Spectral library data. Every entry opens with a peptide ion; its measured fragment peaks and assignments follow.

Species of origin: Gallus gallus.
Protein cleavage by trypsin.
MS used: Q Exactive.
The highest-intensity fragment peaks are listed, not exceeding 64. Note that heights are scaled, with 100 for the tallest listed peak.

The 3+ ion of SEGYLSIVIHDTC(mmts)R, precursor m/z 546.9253
102.056 (26) [imm E]
104.053 (12)
110.072 (53) [imm H]
120.081 (82)
126.055 (36)
129.101 (22)
130.058 (8)
136.076 (76) [imm Y]
144.066 (16)
147.113 (18)
154.050 (41) [y2-NH3 2+]
157.133 (22)
161.090 (8)
171.074 (32)
173.128 (23) [int LS-CO]
175.119 (34) [y1]
185.149 (29)
189.087 (100) [a2]
193.098 (37) [int GY-CO]
201.123 (35) [int LS]
203.122 (11)
213.159 (11) [int IV]
217.082 (56) [b2]
221.092 (24) [int GY]
233.165 (34)
249.162 (9)
251.150 (16) [int IH]
253.092 (9) [int HD]
261.157 (10)
274.102 (12) [b3]
339.127 (30) [y5 2+]
390.120 (9)
403.197 (13)
425.162 (23) [y3]
501.749 (11) [y8 2+]
536.259 (12) [y9-H2O 2+]
540.192 (26) [y4]
677.249 (58) [y5]
701.392 (13)
790.333 (59) [y6]
831.374 (61)
889.401 (74) [y7]
1089.500 (36)
How sure: 0.99

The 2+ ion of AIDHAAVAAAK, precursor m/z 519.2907
102.056 (9)
110.072 (29) [imm H]
120.081 (13)
129.101 (76) [y1-H2O]
130.086 (30) [y1-NH3]
141.092 (5)
143.105 (6)
147.113 (46) [y1]
157.131 (38) [a2]
167.061 (11)
169.078 (8)
175.118 (21)
185.114 (12)
187.071 (16)
200.135 (6)
218.150 (19) [y2]
223.107 (6)
225.096 (11)
233.160 (11)
240.129 (19)
242.146 (6)
253.095 (14)
258.139 (11)
272.172 (64)
276.156 (7)
289.187 (7) [y3]
299.063 (31)
322.161 (15)
324.131 (7) [int DHA]
344.977 (6)
360.217 (7)
369.716 (22) [y8 2+]
370.688 (100)
378.194 (5)
384.221 (5)
395.168 (9) [int DHAA]
403.731 (6)
407.196 (7)
409.218 (10) [a4]
427.230 (19) [y9 2+]
431.236 (10)
437.215 (7) [b4]
464.217 (10)
469.766 (13)
480.256 (5)
494.237 (6)
509.252 (15)
511.772 (5)
530.322 (14)
546.262 (7)
565.272 (8)
579.289 (16) [b6]
601.368 (20) [y7]
636.310 (6)
643.316 (42)
649.328 (6)
678.358 (14) [b7]
738.429 (7) [y8]
740.369 (50)
749.399 (18) [b8]
775.355 (5)
778.366 (13)
820.434 (12) [b9]
853.455 (14) [y9]
How sure: 0.99